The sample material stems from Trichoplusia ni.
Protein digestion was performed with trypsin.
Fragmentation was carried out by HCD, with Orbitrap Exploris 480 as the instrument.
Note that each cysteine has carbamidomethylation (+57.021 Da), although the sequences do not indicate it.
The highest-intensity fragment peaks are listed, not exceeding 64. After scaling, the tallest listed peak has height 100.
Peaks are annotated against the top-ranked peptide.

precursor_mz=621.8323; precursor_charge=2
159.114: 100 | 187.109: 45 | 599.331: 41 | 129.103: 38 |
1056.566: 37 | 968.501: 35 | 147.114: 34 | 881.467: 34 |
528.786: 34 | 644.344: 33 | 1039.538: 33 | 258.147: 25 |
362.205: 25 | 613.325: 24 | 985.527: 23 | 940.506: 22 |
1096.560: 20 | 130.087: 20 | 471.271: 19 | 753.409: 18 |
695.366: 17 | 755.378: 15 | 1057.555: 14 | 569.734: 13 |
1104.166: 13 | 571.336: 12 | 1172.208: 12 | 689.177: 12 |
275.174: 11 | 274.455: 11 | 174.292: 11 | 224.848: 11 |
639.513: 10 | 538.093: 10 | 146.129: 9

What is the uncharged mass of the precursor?
1241.650 Da, the result of (m/z minus 1.00728) times 2.

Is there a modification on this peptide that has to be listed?
None to report.

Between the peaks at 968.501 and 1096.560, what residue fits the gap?
A residue mass of 128.059, that of glutamine (Q), matches the observed gap of 128.059.

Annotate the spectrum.
147.11 -> y1 +K, 275.17 -> y2 +Q, 362.21 -> y3 +S, 644.34 -> y6 +PGQ, 985.53 -> y9 +GRQ, 1056.57 -> y10 +A, 528.79 -> y10^2, 187.11 -> b2 +SV, 258.15 -> b3 +A, 471.27 -> b5 +GR, 599.33 -> b6 +Q, 753.41 -> b8 +PG, 881.47 -> b9 +Q, 968.50 -> b10 +S, 1096.56 -> b11 +Q, 129.10 -> y1-H2O, 130.09 -> y1-NH3, 755.38 -> y7-NH3, 1039.54 -> y10-NH3, 159.11 -> a2, 571.34 -> a6, 940.51 -> a10, 613.33 -> precursor-NH3^2

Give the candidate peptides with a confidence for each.
SVAGRQPGQSQK
Estimated confidence: 0.99
Next best: n/a

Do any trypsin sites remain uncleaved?
Cleavage did not occur after R5; the total is 1.

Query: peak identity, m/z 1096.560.
m/z 1096.560 corresponds to b11, i.e. the first 11 residues (SVAGRQPGQSQ), charge 1+.

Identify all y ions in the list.
y1, y2, y3, y6, y9 and y10.